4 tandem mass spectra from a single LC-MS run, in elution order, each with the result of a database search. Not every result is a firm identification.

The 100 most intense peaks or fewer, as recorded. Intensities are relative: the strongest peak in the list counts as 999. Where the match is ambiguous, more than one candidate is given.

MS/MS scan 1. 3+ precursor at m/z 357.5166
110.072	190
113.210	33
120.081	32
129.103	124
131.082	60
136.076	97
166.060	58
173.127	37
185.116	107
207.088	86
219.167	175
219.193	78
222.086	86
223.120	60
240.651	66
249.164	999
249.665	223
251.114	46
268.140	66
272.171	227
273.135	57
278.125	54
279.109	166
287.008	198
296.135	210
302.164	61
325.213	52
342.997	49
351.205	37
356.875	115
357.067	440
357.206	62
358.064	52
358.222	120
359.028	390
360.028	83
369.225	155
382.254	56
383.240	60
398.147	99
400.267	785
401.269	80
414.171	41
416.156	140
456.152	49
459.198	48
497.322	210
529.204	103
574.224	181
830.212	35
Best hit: [+57.0215]-THYDPPRK
Confidence: 40%
Competing matches: TH[+57.0215]YDPPRK, probability 35%
These differ only in where the modification sits.
Fragment ions (best match): imm H at 110.072; y1-18 at 129.103; a1 at 131.082; imm Y at 136.076; y4-17^2 at 240.651; y4^2 at 249.164; y4^2 M+1 at 249.665; a2 at 268.140; b2-18 at 278.125; b2 at 296.135; y3-18 at 382.254; y3-17 at 383.240; y3 at 400.267; y3 M+1 at 401.269; int. HYD at 416.156; b3 at 459.198; y4 at 497.322; b4 at 574.224

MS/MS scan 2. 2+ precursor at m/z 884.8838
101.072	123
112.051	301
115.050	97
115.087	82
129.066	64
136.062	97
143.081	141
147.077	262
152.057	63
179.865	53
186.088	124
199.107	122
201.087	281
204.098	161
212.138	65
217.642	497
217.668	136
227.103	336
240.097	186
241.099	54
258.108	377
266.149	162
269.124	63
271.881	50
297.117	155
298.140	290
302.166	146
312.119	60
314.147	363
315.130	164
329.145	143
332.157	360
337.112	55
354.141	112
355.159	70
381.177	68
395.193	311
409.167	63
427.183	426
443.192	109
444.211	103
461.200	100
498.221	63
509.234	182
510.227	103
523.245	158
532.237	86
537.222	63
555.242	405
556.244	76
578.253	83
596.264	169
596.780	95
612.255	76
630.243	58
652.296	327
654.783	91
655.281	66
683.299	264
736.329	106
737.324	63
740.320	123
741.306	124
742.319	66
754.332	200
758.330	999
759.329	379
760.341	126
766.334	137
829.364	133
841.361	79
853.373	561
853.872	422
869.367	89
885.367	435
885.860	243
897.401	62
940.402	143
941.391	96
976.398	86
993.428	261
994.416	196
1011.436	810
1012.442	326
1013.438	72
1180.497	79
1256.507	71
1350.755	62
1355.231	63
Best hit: AADPPAENSSAPEAEQGGA
Confidence: 99%
Modified residues: none | Explained intensity: 67% | Cleavages seen: 14 of 18 | Protein match: Y-box-binding protein 1 (YBX1, P67809)
Fragment ions: imm Q at 101.072; int. GG at 115.050; a2 at 115.087; y2-18 at 129.066; b2 at 143.081; y2 at 147.077; y3-18 at 186.088; int. PE-28 at 199.107; int. AE at 201.087; y3 at 204.098; int. PE at 227.103; b3-18 at 240.097; b3-18 M+1 at 241.099; b3 at 258.108; int. PPA at 266.149; int. PAE at 298.140; y4-18 at 314.147; y4-17 at 315.130; int. AEQ at 329.145; y4 at 332.157; b4 at 355.159; int. ADPP at 381.177; int. PPAE at 395.193; int. PEAE at 427.183; y5-18 at 443.192; y5 at 461.200; int. PPAEN at 509.234; b6 at 523.245; y6 at 532.237; int. PEAEQ at 555.242; int. PEAEQ M+1 at 556.244; int. PPAENS at 596.264; b7 at 652.296; y8-18 at 740.320; y8-17 at 741.306; y8 at 758.330; y8 M+1 at 759.329; b8 at 766.334; y9 at 829.364; b9 at 853.373; b10 at 940.402; b11-18 at 993.428; b11-17 at 994.416; b11 at 1011.436; b11 M+1 at 1012.442; b11 M+2 at 1013.438

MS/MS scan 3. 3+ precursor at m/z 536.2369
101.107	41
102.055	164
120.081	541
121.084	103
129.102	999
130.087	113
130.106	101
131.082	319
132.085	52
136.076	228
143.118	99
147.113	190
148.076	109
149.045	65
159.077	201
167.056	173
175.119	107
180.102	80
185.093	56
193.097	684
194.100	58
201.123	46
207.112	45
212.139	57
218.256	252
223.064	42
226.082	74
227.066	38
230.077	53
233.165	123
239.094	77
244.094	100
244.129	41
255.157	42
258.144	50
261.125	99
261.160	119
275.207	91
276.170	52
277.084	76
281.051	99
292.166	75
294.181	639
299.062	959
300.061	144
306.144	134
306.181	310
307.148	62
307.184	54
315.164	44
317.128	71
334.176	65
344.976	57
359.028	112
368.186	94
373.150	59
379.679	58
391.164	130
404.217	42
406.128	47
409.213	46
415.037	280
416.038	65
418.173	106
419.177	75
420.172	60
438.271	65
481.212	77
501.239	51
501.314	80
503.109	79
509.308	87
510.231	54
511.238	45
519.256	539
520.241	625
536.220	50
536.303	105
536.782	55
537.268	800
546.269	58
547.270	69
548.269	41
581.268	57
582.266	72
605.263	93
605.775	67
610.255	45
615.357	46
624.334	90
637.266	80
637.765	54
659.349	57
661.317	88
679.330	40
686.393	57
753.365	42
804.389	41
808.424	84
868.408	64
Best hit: [+57.0215]-YLM[+15.9949]EEDEDAYKK
Confidence: 70%
Fragment ions: imm K at 101.107; imm E at 102.055; y1-18 at 129.102; y1-17 at 130.087; y1-18 M+1 at 130.106; imm Y at 136.076; y1 at 147.113; a1 at 193.097; a1 M+1 at 194.100; y4^2 at 255.157; y2 at 275.207; a2 at 306.181; a2 M+1 at 307.184; b2 at 334.176; y6-18^2 at 368.186; y3 at 438.271; b3 at 481.212; y4 at 509.308; y10-64^2 at 605.263; b4 at 610.255; y5 at 624.334; y10^2 at 637.266; y10^2 M+1 at 637.765; y7 at 868.408

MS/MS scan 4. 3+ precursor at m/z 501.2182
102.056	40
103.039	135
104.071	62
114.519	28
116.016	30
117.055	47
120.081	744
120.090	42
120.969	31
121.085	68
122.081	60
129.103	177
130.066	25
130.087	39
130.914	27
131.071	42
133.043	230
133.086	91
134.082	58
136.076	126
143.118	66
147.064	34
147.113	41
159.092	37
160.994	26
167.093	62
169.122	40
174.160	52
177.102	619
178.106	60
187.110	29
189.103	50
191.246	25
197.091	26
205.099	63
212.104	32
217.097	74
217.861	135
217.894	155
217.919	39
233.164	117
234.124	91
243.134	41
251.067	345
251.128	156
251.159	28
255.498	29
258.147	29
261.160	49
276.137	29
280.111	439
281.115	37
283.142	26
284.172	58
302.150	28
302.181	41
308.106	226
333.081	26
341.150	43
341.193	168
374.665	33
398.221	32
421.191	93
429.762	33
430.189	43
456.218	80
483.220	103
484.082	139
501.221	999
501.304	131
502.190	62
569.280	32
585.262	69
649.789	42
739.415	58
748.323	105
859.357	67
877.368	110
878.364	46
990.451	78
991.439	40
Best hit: GFC[+57.0215]FLEYEDH[+57.0215]K
Confidence: 70%
Fragment ions: imm E at 102.056; imm F at 120.081; imm F M+1 at 121.085; y1-18 at 129.103; y1-17 at 130.087; imm C(cam) at 133.043; imm Y at 136.076; y1 at 147.113; a2 at 177.102; a2 M+1 at 178.106; b2 at 205.099; y2 at 341.193; y5^2 at 374.665; int. C[+57.0215]FL at 421.191; y6-18^2 at 430.189; y3 at 456.218; prec^3 at 501.221; y4 at 585.262; y5 at 748.323; y6-18 at 859.357; y6 at 877.368; y6 M+1 at 878.364; y7 at 990.451

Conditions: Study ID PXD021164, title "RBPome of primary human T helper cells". The biological material was derived from Homo sapiens. The study maps RNA-binding proteins (the RBPome) of primary T helper cells by UV crosslinking followed by oligo-dT RNA interactome capture and orthogonal organic phase separation. This human RNA interactome capture subset compares UV-crosslinked with non-crosslinked CD4+ T cell blasts cultured under TH0 conditions from separate donors, plus one induced regulatory T cell sample. Sample conditions: material: induced regulatory CD4+ T cells; treatment: UV crosslinking; extract: oligo-dT RNA interactome capture eluate, RNase treated. The protease used was trypsin. Fragmentation by HCD; spectra measured on Q Exactive HF.